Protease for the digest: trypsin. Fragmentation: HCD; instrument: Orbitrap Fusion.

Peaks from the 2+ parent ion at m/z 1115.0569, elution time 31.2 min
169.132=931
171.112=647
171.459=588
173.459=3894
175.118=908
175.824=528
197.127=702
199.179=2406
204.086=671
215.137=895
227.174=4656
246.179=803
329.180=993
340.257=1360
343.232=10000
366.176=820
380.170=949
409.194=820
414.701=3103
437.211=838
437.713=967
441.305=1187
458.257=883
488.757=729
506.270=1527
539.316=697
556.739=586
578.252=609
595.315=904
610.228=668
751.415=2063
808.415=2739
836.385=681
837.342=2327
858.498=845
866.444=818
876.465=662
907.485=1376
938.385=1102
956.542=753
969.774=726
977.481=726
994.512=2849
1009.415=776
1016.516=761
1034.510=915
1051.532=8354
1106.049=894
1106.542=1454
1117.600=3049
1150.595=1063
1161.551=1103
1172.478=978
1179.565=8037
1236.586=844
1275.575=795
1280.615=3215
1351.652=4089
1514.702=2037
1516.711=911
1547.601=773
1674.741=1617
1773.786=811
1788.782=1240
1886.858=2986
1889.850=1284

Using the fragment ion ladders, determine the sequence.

The 2+ precursor at m/z 1115.0569 corresponds to a neutral mass of 2228.099 Da.

Start at 19.018 (water plus a proton) and follow the y series from the C-terminus:
y2 246.179: +227.161 = a gap that fits K + V (order open)
y3 343.232: +97.053 = P
y4 458.257: +115.025 = D
y5 595.315: +137.058 = H
y6 751.415: +156.100 = R
y7 866.444: +115.029 = D
y 1179.565: +313.121 = residues not identified by this step
y 1280.615: +101.050 = T
y 1351.652: +71.037 = A
y 1514.702: +163.050 = Y
y 1674.741: +160.039 = C(+57.02)
y 1788.782: +114.041 = N
Mass difference, last y ion to MH+: 440.32 = residues not identified by this step

With a proton (1.007) as the starting point, the b ladder from the N-terminus reads:
b2 227.174: +226.167 = a mass that would fit L/I + L/I
b3 340.257: +113.083 = L/I
b4 441.305: +101.048 = T
b 1886.858: +1445.553 = residues not identified by this step
MH+ less water exceeds the last b ion by 324.24, corresponding to residues not identified by this step

What the steps support is <gap 226.167>LTNC[Carbamidomethyl]YAT<gap 313.121>DRHDP<gap 227.161>; they leave the rest open. Mass does not tell L from I, so L stands for either.

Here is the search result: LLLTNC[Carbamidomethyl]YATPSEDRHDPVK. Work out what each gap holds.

226.167 Da is LL, whose residues add up to 226.168.
313.121 Da is PSE, whose residues add up to 313.127.
227.161 Da is VK, whose residues add up to 227.163.
Whole peptide: calculated 2228.090 Da, measured 2228.099.

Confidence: 99%
Peak identities: PV-28 internal at 169.132, PV internal at 197.127, a2 at 199.179, LT internal at 215.137, b2 at 227.174, y2 at 246.179, LTN internal at 329.180, b3 at 340.257, y3 at 343.232, DRH internal at 409.194, b4 at 441.305, y4 at 458.257, y5 at 595.315, y6 at 751.415, y7 at 866.444, y8-18 at 977.481, precursor-18^2 at 1106.049, precursor-18^2 M+1 at 1106.542, y10-18 at 1161.551, y10 at 1179.565, y11 at 1280.615, y12 at 1351.652, y13 at 1514.702, y14 at 1674.741, y15 at 1788.782, b16 at 1886.858